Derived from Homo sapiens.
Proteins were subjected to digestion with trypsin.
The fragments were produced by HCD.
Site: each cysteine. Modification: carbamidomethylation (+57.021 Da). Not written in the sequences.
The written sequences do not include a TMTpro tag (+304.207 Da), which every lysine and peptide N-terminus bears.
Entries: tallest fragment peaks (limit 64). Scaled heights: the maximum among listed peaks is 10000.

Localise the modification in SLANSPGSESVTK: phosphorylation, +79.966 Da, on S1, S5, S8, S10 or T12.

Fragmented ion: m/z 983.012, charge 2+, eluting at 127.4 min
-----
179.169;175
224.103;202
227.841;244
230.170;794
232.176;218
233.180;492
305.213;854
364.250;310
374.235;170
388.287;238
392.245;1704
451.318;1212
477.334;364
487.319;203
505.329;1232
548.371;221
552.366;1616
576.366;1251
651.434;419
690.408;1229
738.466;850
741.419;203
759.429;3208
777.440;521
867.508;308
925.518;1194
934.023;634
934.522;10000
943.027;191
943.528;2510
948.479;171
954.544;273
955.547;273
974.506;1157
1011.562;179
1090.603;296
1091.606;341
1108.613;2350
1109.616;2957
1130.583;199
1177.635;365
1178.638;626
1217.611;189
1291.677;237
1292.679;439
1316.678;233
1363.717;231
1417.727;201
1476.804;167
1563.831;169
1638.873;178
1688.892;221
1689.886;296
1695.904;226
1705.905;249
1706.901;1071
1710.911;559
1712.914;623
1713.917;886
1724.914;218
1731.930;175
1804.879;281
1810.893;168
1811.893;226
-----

Localized to S5: SLANS(+79.97)PGSESVTK. A fit to y6 at 954.544, y7 at 1011.562 and y8 at 1108.613 is obtained with S5 and not with S8. Ion evidence (b1 at 392.245, b2 at 505.329 and b3 at 576.366) fits S5, not S1. y4 at 738.466, y5 at 867.508 and y8 at 1108.613 can be matched with the modification on S5, but not with it on S10.

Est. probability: 99%
Explained peaks:
- intact tag, 305.213
- a1, 364.250
- b1, 392.245
- y1, 451.318
- a2, 477.334
- b2-H2O, 487.319
- b2, 505.329
- a3, 548.371
- y2, 552.366
- b3, 576.366
- y3, 651.434
- b4, 690.408
- y4, 738.466
- b5-H3PO4, 759.429
- y5, 867.508
- precursor-H3PO4^2, 934.023
- y6, 954.544
- y6 isotope, 955.547
- y7, 1011.562
- y8-H2O, 1090.603
- y8-H2O isotope, 1091.606
- y8, 1108.613
- y8 isotope, 1109.616
- y9-H3PO4, 1177.635
- y10-H3PO4, 1291.677